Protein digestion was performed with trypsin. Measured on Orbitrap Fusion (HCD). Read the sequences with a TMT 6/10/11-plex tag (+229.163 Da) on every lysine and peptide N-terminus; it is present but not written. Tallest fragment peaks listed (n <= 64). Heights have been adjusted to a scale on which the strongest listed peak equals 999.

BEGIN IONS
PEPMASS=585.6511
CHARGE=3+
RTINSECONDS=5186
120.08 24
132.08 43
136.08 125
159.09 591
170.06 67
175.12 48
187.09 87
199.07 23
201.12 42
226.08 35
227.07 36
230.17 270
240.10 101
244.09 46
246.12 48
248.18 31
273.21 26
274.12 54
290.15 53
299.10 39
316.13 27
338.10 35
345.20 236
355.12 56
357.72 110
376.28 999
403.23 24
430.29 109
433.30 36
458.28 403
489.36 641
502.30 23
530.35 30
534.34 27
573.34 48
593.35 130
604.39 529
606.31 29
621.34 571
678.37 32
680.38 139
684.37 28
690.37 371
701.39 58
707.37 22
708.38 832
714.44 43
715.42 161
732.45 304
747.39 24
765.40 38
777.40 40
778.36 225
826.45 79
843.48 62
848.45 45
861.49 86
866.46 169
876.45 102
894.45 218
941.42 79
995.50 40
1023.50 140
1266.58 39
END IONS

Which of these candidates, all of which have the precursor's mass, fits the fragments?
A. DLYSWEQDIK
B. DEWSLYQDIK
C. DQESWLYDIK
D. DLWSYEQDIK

A, DLYSWEQDIK. How many b and y ions match? 12 for A, 7 for B, 5 for C and 10 for D.

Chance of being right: 99%
Ion assignments:
- y(1), 376.28
- y(2), 489.36
- y(3), 604.39
- y(4), 732.45
- y(5), 861.49
- b(1), 345.20
- b(2), 458.28
- b(3), 621.34
- b(4), 708.38
- b(5), 894.45
- b(6), 1023.50
- b(8), 1266.58
- y(4)-H2O, 714.44
- y(4)-NH3, 715.42
- y(4)-H2O^2, 357.72
- y(5)-H2O, 843.48
- b(4)-H2O, 690.37
- b(5)-H2O, 876.45
- a(2), 430.29
- a(3), 593.35
- a(4), 680.38
- a(5), 866.46
- a(6), 995.50
- int(QD), 244.09
- int(SW-CO), 246.12
- int(SW), 274.12
- int(WE), 316.13
- imm(Y), 136.08
- imm(W), 159.09
- intact tag, 230.17